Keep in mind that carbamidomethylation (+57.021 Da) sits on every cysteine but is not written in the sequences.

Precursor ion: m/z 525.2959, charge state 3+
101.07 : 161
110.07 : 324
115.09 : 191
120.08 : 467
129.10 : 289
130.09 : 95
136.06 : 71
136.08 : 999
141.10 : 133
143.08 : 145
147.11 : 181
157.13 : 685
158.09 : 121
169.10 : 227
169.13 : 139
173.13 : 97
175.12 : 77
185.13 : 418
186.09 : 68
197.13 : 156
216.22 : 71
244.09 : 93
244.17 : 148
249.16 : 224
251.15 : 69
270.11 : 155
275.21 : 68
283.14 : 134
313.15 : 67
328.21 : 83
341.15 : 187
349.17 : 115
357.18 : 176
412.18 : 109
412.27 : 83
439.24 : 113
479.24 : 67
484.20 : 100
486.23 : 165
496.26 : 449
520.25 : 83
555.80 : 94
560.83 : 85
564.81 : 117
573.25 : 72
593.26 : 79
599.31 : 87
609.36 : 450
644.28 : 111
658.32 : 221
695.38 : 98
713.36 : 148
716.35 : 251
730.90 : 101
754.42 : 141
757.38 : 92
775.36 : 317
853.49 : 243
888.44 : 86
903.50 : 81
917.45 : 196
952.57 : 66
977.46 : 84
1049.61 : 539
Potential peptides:
- LAGDPAPVVNDIHKK, probability 99%
PTMs: none; Error: +2.2 ppm; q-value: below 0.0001; Observed mass: 1572.866 Da
Peak identities: 157.13 a2, 1049.61 y9, 609.36 y11 2+, 185.13 b2, 110.07 imm(H), 129.10 y1-H2O, 853.49 y7, 341.15 internal AGDP, 147.11 y1, 357.18 b4, 270.11 internal GDP, 754.42 y6, 730.90 y14 2+, 695.38 y13 2+, 130.09 y1-NH3, 244.09 internal AGD, 560.83 y10 2+, 412.27 y3, 275.21 y2, 952.57 y8

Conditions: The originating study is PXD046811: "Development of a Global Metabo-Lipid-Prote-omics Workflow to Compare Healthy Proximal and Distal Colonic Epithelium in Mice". Organism: Mus musculus. Experimental condition: genotype: wild type; health: healthy. Digestion of the proteins employed trypsin. Instrument used: Q Exactive HF-X. Fragmentation used: HCD.